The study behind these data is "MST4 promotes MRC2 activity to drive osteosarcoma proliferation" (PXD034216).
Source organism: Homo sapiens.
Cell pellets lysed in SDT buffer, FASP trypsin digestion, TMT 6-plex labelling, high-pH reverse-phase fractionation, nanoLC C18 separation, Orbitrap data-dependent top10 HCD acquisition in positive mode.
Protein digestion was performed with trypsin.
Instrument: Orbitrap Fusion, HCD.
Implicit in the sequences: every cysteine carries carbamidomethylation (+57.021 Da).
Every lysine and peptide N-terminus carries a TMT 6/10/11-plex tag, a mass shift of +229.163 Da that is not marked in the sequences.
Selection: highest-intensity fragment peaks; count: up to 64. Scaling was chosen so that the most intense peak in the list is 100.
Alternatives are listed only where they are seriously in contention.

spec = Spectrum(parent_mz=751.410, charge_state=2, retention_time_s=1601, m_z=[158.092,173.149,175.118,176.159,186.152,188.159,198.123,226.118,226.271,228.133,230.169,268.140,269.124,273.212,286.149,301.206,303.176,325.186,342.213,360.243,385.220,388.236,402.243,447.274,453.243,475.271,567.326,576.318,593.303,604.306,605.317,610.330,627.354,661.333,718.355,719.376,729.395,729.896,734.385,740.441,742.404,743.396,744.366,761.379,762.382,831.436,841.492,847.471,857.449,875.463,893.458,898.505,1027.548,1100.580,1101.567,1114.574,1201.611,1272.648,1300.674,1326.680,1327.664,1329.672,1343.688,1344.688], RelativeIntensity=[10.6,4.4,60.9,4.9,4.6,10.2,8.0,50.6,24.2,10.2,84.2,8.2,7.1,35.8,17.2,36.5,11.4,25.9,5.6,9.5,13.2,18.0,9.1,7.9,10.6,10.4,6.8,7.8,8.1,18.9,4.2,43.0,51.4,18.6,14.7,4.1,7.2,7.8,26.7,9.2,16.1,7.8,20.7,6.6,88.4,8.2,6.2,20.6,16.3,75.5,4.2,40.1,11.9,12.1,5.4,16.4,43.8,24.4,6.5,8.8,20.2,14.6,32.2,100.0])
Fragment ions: y1 at 175.118 | y2 at 303.176 | y3 at 402.243 | y5 at 627.354 | y6 at 740.441 | y7 at 841.492 | y8 at 898.505 | y9 at 1027.548 | y10 at 1114.574 | y11 at 1201.611 | b1 at 301.206 | b2 at 388.236 | b3 at 475.271 | b4 at 604.306 | b5 at 661.333 | b6 at 762.382 | b7 at 875.463 | b9 at 1100.580 | y1-17 at 158.092 | y2-17 at 286.149 | y3-17 at 385.220 | y5-17 at 610.330 | b6-18 at 744.366 | b7-18 at 857.449 | a1 at 273.212 | a2 at 360.243 | a3 at 447.274 | a4 at 576.318 | a6 at 734.385 | a7 at 847.471 | precursor-18^2+ at 742.404 | internal-PQ-28 at 198.123 | internal-PQ at 226.118 | internal-QV at 228.133 | internal-PQV at 325.186 | internal-PQVQ at 453.243 | cleaved tag at 230.169
Likeliest peptide: ASSEGTIPQVQR (99%)
Chemical formula: C60[13C]4H109N18[15N]O22
Calculated mass: 1500.8099 Da
Intensity explained: 73%
Bonds covered: 10 of 11
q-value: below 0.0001
Source protein: U3 small nucleolar RNA-associated protein 14 homolog A (UTP14A, Q9BVJ6)
Precursor neutral mass: 1500.805 Da